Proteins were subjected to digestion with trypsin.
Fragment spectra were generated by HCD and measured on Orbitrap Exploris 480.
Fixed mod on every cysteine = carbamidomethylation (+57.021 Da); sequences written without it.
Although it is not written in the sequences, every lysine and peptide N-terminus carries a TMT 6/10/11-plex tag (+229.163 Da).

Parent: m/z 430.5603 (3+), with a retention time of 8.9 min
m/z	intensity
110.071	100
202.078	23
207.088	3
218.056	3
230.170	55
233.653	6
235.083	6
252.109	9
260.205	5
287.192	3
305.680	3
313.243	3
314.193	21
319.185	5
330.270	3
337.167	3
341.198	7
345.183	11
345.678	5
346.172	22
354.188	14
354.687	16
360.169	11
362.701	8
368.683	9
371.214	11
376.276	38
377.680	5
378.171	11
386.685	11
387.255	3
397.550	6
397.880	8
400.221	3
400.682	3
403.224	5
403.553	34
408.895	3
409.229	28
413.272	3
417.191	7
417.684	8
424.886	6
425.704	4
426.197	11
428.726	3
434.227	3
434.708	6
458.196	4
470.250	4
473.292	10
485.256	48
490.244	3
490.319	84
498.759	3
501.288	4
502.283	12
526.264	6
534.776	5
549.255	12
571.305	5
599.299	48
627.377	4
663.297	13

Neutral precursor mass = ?
1288.659 Da, the result of (m/z minus 1.00728) times 3.

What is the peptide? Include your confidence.
GM[Oxidation]DNHNK - 0.99

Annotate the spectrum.
110.071 is immonium H, 230.170 is whole tag, 287.192 is b1, 305.680 is y3-NH3(2+), 314.193 is y3(2+), 362.701 is y4-NH3(2+), 371.214 is y4(2+), 376.276 is y1, 400.682 is b5(2+), 409.229 is precursor-CH4SO(3+), 424.886 is precursor-NH3(3+), 428.726 is y5(2+), 434.227 is b2, 473.292 is y2-NH3, 485.256 is b3-CH4SO, 490.319 is y2, 549.255 is b3, 599.299 is b4-CH4SO, 627.377 is y3, 663.297 is b4

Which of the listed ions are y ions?
y1, y2, y3, y4 and y5.